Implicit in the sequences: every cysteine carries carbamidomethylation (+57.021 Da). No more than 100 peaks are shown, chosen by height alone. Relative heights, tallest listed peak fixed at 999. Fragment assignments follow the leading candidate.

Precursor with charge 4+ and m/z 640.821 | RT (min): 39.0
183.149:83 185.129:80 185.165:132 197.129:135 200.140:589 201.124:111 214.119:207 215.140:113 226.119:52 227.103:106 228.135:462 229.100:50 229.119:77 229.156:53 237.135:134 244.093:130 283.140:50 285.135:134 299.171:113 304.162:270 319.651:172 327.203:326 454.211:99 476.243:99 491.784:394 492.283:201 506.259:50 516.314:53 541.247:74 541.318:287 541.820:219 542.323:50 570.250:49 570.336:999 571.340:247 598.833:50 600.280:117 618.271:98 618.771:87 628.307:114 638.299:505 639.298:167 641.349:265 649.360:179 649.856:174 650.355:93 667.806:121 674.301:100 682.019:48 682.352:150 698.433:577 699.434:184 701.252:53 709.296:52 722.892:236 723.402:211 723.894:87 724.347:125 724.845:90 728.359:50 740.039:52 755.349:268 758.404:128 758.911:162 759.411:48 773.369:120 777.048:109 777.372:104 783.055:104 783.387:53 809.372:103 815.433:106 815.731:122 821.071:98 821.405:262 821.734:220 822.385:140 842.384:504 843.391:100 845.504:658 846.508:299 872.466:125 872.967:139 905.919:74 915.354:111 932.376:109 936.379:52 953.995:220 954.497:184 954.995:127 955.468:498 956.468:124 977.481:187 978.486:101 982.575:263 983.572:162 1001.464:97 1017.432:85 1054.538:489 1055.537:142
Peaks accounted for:
mz,ion
570.336,y5
698.433,y6
845.504,y7
491.784,y8(2+)
541.318,y9(2+)
598.833,y10(2+)
649.360,y11(2+)
722.892,y12(2+)
758.404,y13(2+)
872.466,y15(2+)
953.995,y16(2+)
682.019,y17(3+)
740.039,y19(3+)
783.055,y20(3+)
821.071,y21(3+)
214.119,b2
932.376,b8
915.354,b8-NH3
674.301,b12-NH3(2+)
283.140,int PGQ
299.171,int GQI
492.283,y8(2+) 13C
541.820,y9(2+) 13C
542.323,y9(2+) 13C2
571.340,y5 13C
649.856,y11(2+) 13C
650.355,y11(2+) 13C2
699.434,y6 13C
758.911,y13(2+) 13C
759.411,y13(2+) 13C2
783.387,y20(3+) 13C
821.405,y21(3+) 13C
821.734,y21(3+) 13C2
846.508,y7 13C
872.967,y15(2+) 13C
954.497,y16(2+) 13C
954.995,y16(2+) 13C2
Possible identities: {"VNESSHYDLAFTDVHFKPGQIR": 0.99}
Molecular formula: C115H170N32O35; Share of listed intensity explained: 43%; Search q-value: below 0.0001; Source protein: Tripeptidyl-peptidase 2 (Tpp2, Q64514); Organism: Mus musculus; Observed mass: 2559.255 Da; Order not shown by the fragments: P18-R22

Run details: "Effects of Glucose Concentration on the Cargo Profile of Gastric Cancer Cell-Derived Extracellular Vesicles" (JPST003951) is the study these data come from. Species of origin: Mus musculus. The study asks how glucose availability shapes the cargo of extracellular vesicles released by gastric cancer cells. GAN-KP mouse gastric cancer cells were cultured in normal glucose, high glucose or long-term high glucose (a model of chronic diabetes), and EVs from the conditioned media were profiled by proteomics and transcriptomics. EVs isolated from conditioned media of GAN-KP cells; proteins analysed by LC-MS/MS on a Q Exactive and searched against SwissProt Mus musculus. Experimental condition: strain: GAN-KP gastric cancer cells; material: extracellular vesicles from conditioned medium. Proteins were digested with trypsin. Data were collected on Q Exactive.